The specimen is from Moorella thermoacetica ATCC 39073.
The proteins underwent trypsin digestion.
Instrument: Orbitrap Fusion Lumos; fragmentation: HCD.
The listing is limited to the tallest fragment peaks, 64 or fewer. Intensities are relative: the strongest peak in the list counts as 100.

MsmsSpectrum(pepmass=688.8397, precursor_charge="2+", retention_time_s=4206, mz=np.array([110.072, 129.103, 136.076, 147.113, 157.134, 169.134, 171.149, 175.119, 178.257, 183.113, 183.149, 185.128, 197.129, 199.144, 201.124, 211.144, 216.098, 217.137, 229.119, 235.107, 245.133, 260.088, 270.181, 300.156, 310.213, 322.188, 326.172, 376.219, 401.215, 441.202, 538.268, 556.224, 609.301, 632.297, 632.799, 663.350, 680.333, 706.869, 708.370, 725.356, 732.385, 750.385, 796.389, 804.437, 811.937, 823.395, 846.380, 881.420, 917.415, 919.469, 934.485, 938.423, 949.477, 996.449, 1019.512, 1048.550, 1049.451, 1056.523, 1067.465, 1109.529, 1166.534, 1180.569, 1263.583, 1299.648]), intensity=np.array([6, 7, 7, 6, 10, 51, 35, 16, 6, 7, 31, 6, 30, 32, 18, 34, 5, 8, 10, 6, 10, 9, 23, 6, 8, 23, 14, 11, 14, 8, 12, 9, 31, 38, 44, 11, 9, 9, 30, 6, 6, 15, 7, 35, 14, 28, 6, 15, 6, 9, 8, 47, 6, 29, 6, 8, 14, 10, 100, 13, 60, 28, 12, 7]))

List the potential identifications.
LPVEDDVASEFR, 99%

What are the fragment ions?
- 1067.465: y9+
- 1166.534: y10+
- 169.134: internal PV-CO
- 938.423: y8+
- 632.799: y11++ isotope
- 632.297: y11++
- 211.144: b2+
- 609.301: y5+
- 183.149: a2+
- 197.129: internal PV
- 708.370: y6+
- 823.395: y7+
- 322.188: y2+
- 175.119: y1+
- 1049.451: y9-H2O+
- 326.172: internal PVE
- 538.268: y4+
- 1263.583: y11+
- 556.224: internal PVEDD
- 441.202: internal PVED
- 310.213: b3+
Probably mixed in: EVTNPLLGSVHDPIYQGAR (3+, m/z 689.36): b2+ 229.119, y7+ 804.437, y8+ 919.469, y9+ 1056.523, y12+ 1299.648